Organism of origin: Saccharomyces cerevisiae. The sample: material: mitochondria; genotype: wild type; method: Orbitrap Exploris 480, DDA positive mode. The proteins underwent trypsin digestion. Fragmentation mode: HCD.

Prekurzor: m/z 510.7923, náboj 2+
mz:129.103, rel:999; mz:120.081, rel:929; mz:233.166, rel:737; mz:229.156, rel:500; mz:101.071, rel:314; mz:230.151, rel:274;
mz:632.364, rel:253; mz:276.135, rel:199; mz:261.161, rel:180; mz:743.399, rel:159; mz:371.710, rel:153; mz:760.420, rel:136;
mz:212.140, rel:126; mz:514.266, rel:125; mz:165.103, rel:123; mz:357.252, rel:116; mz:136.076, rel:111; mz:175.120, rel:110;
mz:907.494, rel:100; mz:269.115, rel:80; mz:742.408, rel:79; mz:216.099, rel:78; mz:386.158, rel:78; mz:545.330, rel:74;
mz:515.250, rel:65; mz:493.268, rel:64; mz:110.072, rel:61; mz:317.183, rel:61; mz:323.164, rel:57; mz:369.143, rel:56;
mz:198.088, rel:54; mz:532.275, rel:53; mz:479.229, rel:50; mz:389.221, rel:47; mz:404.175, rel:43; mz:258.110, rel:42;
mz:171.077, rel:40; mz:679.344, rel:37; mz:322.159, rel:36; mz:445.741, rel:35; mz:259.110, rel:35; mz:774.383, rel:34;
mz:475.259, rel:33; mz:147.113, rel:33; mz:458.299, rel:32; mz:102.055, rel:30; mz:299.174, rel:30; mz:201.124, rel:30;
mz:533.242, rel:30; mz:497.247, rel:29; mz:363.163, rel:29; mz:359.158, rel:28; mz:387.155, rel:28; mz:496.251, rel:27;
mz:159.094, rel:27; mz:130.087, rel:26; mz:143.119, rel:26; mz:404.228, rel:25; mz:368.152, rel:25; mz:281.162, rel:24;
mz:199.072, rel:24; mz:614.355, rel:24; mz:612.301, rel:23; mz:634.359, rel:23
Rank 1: IFQSSTKPL
Est. probability: 99%
Other possibilities: n/a
Modified residues: none
Chemical formula: C47H77N11O14
Error: +4.8 ppm
Matched intensity: 62%
Protein: Cytochrome c oxidase subunit 7, mitochondrial (COX7, P10174)
Position in protein: 11-19
Species: Saccharomyces cerevisiae
Measured neutral mass: 1019.570 Da
Cleavage: one end was not made by the enzyme
Annotation:
mz:129.103, rel:999, label:none; mz:120.081, rel:929, label:imm. F; mz:233.166, rel:737, label:a2; mz:229.156, rel:500, label:y2; mz:101.071, rel:314, label:imm. Q; mz:230.151, rel:274, label:int(TK);
mz:632.364, rel:253, label:y6; mz:276.135, rel:199, label:int(FQ); mz:261.161, rel:180, label:b2; mz:743.399, rel:159, label:y7-NH3; mz:371.710, rel:153, label:y7-H2O++; mz:760.420, rel:136, label:y7;
mz:212.140, rel:126, label:int(TK-H2O); mz:514.266, rel:125, label:none; mz:165.103, rel:123, label:none; mz:357.252, rel:116, label:y3; mz:136.076, rel:111, label:none; mz:175.120, rel:110, label:none;
mz:907.494, rel:100, label:y8; mz:269.115, rel:80, label:none; mz:742.408, rel:79, label:y7-H2O; mz:216.099, rel:78, label:int(QS); mz:386.158, rel:78, label:none; mz:545.330, rel:74, label:y5;
mz:515.250, rel:65, label:none; mz:493.268, rel:64, label:none; mz:110.072, rel:61, label:none; mz:317.183, rel:61, label:int(STK); mz:323.164, rel:57, label:none; mz:369.143, rel:56, label:none;
mz:198.088, rel:54, label:int(QS-H2O); mz:532.275, rel:53, label:none; mz:479.229, rel:50, label:none; mz:389.221, rel:47, label:b3; mz:404.175, rel:43, label:none; mz:258.110, rel:42, label:none;
mz:171.077, rel:40, label:none; mz:679.344, rel:37, label:none; mz:322.159, rel:36, label:none; mz:445.741, rel:35, label:y8-NH3++; mz:259.110, rel:35, label:none; mz:774.383, rel:34, label:none;
mz:475.259, rel:33, label:none; mz:147.113, rel:33, label:none; mz:458.299, rel:32, label:y4; mz:102.055, rel:30, label:none; mz:299.174, rel:30, label:int(STK-H2O); mz:201.124, rel:30, label:none;
mz:533.242, rel:30, label:none; mz:497.247, rel:29, label:none; mz:363.163, rel:29, label:none; mz:359.158, rel:28, label:none; mz:387.155, rel:28, label:none; mz:496.251, rel:27, label:none;
mz:159.094, rel:27, label:none; mz:130.087, rel:26, label:none; mz:143.119, rel:26, label:none; mz:404.228, rel:25, label:none; mz:368.152, rel:25, label:none; mz:281.162, rel:24, label:none;
mz:199.072, rel:24, label:none; mz:614.355, rel:24, label:y6-H2O; mz:612.301, rel:23, label:none; mz:634.359, rel:23, label:none